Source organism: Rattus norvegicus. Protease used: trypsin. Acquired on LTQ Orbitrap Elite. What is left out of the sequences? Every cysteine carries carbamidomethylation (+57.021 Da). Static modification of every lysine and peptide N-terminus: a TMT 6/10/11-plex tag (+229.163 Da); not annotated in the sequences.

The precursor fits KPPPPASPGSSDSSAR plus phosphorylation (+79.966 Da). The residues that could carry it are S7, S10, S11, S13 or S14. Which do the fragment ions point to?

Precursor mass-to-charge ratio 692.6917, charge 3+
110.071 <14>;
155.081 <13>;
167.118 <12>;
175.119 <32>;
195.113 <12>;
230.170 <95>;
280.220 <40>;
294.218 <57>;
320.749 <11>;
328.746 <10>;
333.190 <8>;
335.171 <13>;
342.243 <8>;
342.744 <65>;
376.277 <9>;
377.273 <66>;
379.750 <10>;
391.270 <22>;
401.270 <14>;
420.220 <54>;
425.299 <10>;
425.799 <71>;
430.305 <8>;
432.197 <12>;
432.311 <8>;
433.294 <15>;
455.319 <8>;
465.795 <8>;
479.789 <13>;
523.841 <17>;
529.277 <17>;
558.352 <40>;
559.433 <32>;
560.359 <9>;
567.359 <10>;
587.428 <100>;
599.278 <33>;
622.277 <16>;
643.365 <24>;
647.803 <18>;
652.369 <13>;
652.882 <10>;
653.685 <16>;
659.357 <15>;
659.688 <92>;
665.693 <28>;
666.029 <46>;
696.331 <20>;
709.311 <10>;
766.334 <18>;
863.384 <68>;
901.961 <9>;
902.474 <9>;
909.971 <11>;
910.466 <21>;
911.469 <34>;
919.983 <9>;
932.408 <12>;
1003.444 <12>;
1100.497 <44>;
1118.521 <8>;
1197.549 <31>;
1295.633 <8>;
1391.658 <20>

Supporting ion data: y9^2 at 432.197, y8 at 766.334 and y9 at 863.384. Fit: S7, not S10. When tested against y6 at 622.277, y8 at 766.334 and y9 at 863.384, the placement at S7 holds and the placement at S11 does not. Placement on S7 fits y4 at 420.220, y8 at 766.334 and y9 at 863.384; placement on S13 does not. The peptide is KPPPPAS[Phospho]PGSSDSSAR; the site is S7.

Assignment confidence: 0.99
Peaks accounted for: 587.428 b1 | 230.170 whole tag | 863.384 y9 | 342.744 b2^2 | 294.218 b1^2 | 420.220 y4 | 1100.497 y12-H3PO4 | 558.352 b7-H3PO4^2 | 599.278 y13-H3PO4^2 | 559.433 a1 | 175.119 y1 | 1197.549 y13-H3PO4 | 391.270 b3^2 | 1391.658 y15-H3PO4 | 696.331 y15-H3PO4^2 | 766.334 y8 | 647.803 y14-H3PO4^2 | 523.841 b6^2 | 622.277 y6 | 155.081 internal PG | 432.197 y9^2 | 1003.444 y11-H3PO4 | 167.118 internal PP-CO | 195.113 internal PP | 932.408 y10-H3PO4 | 709.311 y7 | 333.190 y3